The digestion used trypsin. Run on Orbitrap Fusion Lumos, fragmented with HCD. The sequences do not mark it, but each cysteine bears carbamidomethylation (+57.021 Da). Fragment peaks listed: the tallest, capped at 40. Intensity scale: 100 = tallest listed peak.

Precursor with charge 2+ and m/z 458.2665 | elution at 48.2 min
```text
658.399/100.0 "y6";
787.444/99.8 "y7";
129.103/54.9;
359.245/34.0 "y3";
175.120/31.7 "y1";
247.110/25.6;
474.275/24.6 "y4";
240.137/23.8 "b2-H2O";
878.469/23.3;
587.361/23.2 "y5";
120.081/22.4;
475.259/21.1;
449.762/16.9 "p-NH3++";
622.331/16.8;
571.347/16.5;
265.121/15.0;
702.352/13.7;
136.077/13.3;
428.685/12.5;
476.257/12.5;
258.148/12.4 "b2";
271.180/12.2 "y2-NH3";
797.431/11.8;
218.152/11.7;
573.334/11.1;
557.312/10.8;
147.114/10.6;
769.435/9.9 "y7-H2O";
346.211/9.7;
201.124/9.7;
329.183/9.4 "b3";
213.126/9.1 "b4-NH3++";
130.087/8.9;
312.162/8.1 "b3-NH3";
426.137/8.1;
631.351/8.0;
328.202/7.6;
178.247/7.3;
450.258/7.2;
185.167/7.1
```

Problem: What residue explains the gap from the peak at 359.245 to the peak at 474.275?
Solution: Measured gap 115.030 versus residue mass 115.027: a match to aspartate (D).

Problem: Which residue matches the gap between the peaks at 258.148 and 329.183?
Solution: A difference of 71.035 is observed; it matches alanine (A), residue mass 71.037.

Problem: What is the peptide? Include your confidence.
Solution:
  KEAIDALR [high, 99%]

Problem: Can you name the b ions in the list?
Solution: b2 and b3.

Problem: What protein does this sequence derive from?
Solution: Vitellogenin-1 (vit-1, P55155), residues 544 to 551; the same sequence is also encoded elsewhere (other genes: 1).

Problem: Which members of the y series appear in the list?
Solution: y1, y3, y4, y5, y6 and y7.

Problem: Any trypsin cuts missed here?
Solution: The missed-cleavage count is 1, with no cut after K1.